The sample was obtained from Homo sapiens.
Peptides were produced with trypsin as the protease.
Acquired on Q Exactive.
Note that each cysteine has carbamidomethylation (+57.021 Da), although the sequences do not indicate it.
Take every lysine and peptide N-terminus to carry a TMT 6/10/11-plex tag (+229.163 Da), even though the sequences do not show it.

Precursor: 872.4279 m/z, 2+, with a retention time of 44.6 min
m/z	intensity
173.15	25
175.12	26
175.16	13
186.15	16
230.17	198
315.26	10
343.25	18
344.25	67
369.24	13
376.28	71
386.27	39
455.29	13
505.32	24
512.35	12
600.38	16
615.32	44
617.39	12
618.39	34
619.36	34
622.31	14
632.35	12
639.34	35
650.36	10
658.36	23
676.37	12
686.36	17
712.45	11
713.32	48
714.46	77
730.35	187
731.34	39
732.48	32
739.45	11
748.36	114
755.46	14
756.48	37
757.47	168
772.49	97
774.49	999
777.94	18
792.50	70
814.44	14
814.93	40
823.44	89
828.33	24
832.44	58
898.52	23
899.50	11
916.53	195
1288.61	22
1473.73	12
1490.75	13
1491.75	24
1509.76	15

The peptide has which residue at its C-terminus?
Lysine (K).

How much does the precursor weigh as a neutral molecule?
1742.841 Da, found by subtracting 1.00728 from the m/z and multiplying the difference by 2.

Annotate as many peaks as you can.
376.28 is y1, 505.32 is y2, 619.36 is y3, 916.53 is y6, 386.27 is b1, 828.33 is b4, 898.52 is y6-H2O, 899.50 is y6-NH3, 615.32 is b3-H3PO4, 730.35 is b4-H3PO4, 823.44 is prec-H3PO4 2+, 230.17 is whole tag

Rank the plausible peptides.
RCS[Phospho]DPSLNEK
Certainty: 0.98

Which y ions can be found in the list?
y1, y2, y3 and y6.

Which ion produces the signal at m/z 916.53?
The ion at m/z 916.53 is y6, corresponding to the last 6 residues (PSLNEK), charge 1+.

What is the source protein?
Phosphatidylinositol-3,5-bisphosphate 3-phosphatase MTMR3 (MTMR3, Q13615), residues 631 to 640.